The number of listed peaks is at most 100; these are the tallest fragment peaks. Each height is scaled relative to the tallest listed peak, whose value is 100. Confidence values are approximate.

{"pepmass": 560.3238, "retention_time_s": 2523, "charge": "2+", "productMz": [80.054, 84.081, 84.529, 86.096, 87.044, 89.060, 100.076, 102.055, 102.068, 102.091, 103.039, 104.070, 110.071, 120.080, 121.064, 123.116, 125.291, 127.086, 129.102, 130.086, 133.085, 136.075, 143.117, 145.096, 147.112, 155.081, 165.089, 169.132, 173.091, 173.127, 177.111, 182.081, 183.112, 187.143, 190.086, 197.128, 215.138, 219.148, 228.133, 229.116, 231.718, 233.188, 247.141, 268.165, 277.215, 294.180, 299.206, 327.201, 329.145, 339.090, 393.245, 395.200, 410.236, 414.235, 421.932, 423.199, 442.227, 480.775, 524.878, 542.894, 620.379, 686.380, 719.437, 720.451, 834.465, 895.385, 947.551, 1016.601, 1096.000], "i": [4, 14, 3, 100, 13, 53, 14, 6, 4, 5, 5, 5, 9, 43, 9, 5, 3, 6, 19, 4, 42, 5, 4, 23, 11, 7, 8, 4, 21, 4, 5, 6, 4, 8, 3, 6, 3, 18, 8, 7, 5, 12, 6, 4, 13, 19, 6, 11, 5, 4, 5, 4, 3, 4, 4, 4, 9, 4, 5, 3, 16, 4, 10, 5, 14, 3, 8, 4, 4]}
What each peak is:
147.112	y1 +K
294.180	y2 +F
393.245	y3 +V
620.379	y6 +GGL
719.437	y7 +V
834.465	y8 +D
947.551	y9 +L
173.091	b2 +AT
129.102	y1-H2O
130.086	y1-NH3
155.081	b2-H2O
268.165	b3-H2O
145.096	a2
228.133	internal GGL
327.201	internal VGGL
329.145	internal DVGG
84.081	K-NH3 immonium
86.096	L/I immonium
120.080	F immonium
Sequence: ATLDVGGLVFK
Conf.: confident, 99%
Chemical formula: C52H86N12O15
Share of listed intensity explained: 48%
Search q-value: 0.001
Protein match: Zinc finger and BTB domain-containing protein 48 (ZBTB48, P10074)
Protein's organism: Homo sapiens
Neutral mass: 1118.633 Da
Order not shown by the fragments: A1-T2, G6-L8

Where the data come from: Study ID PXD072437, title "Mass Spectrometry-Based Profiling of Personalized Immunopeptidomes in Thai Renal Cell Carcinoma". The biological material was derived from Homo sapiens. Recorded for this sample: material: kidney tumour tissue; clinical group: renal cell carcinoma; extract: HLA class I immunopeptides (W6/32 immunoprecipitation); fraction: 6. Proteolytic digestion was not part of the sample preparation. Data were collected on Q Exactive HF.